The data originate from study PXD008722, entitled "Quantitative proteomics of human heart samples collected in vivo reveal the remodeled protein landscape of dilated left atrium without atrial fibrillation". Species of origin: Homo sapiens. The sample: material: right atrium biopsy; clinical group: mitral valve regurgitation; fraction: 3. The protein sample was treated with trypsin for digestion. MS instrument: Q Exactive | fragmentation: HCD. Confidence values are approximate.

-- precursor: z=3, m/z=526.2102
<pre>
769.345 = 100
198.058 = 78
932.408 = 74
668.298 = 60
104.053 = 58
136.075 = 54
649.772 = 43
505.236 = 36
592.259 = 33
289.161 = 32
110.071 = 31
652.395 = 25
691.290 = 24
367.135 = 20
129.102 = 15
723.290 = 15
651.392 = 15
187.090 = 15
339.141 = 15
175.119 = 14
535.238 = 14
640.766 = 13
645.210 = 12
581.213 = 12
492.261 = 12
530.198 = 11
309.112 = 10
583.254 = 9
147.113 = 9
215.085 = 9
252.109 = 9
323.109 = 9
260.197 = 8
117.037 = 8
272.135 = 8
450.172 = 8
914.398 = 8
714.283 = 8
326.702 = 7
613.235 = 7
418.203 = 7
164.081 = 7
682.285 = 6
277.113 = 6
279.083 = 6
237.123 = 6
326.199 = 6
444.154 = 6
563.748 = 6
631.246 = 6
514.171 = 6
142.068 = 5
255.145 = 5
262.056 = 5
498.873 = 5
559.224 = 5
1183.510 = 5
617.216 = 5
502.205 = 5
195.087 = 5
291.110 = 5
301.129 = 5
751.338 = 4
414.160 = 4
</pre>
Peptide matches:
* MM(+15.99)N(+0.98)GGHYTYSENR 95%
PTMs: oxidation on M2 and deamidation on N3
Elemental formula: C64H93N19O24S2
Monoisotopic mass: 1575.6082 Da
Mass error: +0.3 ppm
Explained intensity: 70%
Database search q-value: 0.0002
Organism: Homo sapiens
Residues whose order the peaks leave open: none
Peak assignments: 104.05 [imm M]; 110.07 [imm H]; 136.08 [imm Y]; 175.12 [y_1]; 195.09 [int(GH)]; 215.09 [b_2-CH4SO]; 252.11 [int(GGH)]; 272.14 [y_2-NH3]; 279.08 [b_2]; 289.16 [y_2]; 301.13 [int(HY)]; 323.11 [b_6 2+]; 367.14 [int(N(+0.98)GGH)]; 418.20 [y_3]; 444.15 [b_5-CH4SO]; 505.24 [y_4]; 535.24 [y_8 2+]; 563.75 [y_9 2+]; 581.21 [b_6-CH4SO]; 583.25 [y_10-H2O 2+]; 592.26 [y_10 2+]; 617.22 [a_6]; 640.77 [y_11-H2O 2+]; 645.21 [b_6]; 649.77 [y_11 2+]; 668.30 [y_5]; 691.29 [y_12-CH4SO 2+]; 714.28 [y_12-H2O 2+]; 723.29 [y_12 2+]; 751.34 [y_6-H2O]; 769.35 [y_6]; 914.40 [y_7-H2O]; 932.41 [y_7]; 1183.51 [y_10]